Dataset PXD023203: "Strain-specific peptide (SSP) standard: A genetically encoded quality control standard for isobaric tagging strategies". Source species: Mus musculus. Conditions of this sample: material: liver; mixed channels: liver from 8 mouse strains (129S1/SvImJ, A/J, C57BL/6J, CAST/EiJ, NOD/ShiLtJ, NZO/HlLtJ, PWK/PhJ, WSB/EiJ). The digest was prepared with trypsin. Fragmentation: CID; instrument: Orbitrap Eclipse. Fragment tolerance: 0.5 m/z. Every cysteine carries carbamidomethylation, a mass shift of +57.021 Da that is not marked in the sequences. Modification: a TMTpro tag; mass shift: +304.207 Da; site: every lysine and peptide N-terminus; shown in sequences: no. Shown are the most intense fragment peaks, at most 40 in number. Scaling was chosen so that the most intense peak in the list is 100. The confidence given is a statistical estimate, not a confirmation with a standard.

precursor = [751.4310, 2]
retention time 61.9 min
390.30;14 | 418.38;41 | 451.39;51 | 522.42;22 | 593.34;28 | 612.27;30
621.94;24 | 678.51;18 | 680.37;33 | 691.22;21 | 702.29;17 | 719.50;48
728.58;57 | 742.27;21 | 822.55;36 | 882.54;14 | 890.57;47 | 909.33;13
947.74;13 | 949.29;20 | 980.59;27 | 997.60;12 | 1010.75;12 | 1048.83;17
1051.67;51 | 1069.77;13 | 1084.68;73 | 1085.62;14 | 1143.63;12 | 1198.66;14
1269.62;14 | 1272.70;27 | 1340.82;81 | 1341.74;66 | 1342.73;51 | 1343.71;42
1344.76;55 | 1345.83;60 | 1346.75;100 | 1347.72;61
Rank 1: LSS(+27.99)AMSAAK
Estimated probability: 0.80
Competing matches: LS(+27.99)SAMSAAK - 0.10
The site of the modification is ambiguous.
Protein match: Malate dehydrogenase, cytoplasmic (Mdh1, P14152) | Position in protein: 240-248 | Neutral mass: 1500.847 Da
Assignments, assuming the first: y1 (451.39), y2 (522.42), y3 (593.34), y4 (680.37), y6 (882.54), y7 (997.60), y8 (1084.68), b1 (418.38), b5 (822.55), b7 (980.59), b8 (1051.67), a1 (390.30), parent-H2O++ (742.27), y8 M+1 (1085.62)